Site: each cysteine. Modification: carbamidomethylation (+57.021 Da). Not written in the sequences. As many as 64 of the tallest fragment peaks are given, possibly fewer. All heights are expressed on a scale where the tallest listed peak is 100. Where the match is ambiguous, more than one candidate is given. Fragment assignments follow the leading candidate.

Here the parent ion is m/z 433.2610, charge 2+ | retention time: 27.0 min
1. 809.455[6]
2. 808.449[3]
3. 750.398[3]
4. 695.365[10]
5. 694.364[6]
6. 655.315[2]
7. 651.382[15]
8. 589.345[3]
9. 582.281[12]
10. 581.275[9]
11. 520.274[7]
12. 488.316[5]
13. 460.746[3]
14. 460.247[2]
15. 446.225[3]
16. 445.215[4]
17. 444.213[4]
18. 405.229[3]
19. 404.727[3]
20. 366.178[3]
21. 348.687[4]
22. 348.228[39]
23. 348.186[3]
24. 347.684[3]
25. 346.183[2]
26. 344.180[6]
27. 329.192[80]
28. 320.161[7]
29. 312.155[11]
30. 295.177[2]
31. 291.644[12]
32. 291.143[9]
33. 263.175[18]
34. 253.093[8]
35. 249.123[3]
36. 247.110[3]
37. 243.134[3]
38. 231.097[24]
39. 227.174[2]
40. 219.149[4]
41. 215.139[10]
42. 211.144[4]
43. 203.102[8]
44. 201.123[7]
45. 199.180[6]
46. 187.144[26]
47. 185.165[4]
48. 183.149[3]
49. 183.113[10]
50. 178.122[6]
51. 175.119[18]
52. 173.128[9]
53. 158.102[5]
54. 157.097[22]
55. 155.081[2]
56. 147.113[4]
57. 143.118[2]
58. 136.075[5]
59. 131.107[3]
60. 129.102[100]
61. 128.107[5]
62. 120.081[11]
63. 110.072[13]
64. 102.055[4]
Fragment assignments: 136.075 = imm. Y, 175.119 = y(1), 187.144 = a(2), 215.139 = b(2), 488.316 = y(4), 651.382 = y(5)
Rank 1: TLYTVLR
Reliability: 0.75

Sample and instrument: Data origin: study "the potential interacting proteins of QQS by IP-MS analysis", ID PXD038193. Source species: Arabidopsis thaliana. The protease used was trypsin. MS/MS on LTQ, fragmentation by HCD.